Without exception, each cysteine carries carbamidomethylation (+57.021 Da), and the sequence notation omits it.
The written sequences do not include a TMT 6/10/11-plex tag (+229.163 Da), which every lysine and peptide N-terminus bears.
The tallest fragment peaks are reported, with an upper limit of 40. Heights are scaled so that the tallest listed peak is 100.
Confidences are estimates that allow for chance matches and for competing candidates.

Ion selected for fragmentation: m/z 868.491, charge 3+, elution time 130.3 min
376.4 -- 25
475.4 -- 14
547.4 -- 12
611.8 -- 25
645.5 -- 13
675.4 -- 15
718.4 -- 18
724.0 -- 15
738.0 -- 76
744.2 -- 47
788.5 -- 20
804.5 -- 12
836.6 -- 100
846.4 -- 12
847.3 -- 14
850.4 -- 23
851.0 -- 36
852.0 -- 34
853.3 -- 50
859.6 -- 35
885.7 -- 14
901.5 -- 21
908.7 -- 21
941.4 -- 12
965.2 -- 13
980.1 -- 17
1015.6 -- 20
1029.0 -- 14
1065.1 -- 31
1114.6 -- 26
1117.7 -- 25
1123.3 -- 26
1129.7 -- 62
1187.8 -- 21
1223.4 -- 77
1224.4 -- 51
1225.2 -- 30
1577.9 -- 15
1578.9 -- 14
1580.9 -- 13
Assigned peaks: 376.4: y1; 475.4: y2; 645.5: y4; 1129.7: y8; 744.2: y9++; 908.7: y12++; 965.2: y13++; 1029.0: y14++; 1123.3: y16++; 547.4: b3; 675.4: b4; 788.5: b5; 901.5: b6; 1117.7: b8; 738.0: b9++; 851.0: b11++; 980.1: b13++; 1065.1: b15++; 1015.6: b14++ or y7-NH3
Top candidate: EGMQLISEKPET(fo)EAVVK
Posterior probability: 90%
Modified residues: formylation on T12; Chemical formula: C106[13C]12H198N23[15N]3O36S; Calculated monoisotopic mass: 2602.4496 Da; Cleavages seen: 11 of 16; Source protein: Spectrin beta chain, non-erythrocytic 1 (SPTBN1, Q01082); Position in protein: 1336-1352; Taxon: Homo sapiens

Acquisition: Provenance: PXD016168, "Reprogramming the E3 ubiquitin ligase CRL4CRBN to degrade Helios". The sample comes from Homo sapiens. Sample details: run type: fraction series; strain: Jurkat; material: cells; health: T-cell acute lymphoblastic leukemia cell line; time: 4 hours; tmt channels: vehicle (DMSO) x3, ALV1 1 µM, ALV2 1 µM; fraction: 16. Digestion protease: trypsin. Instrument: Orbitrap Fusion Lumos; fragmentation: CID. Fragment m/z values are accurate only to about 0.5.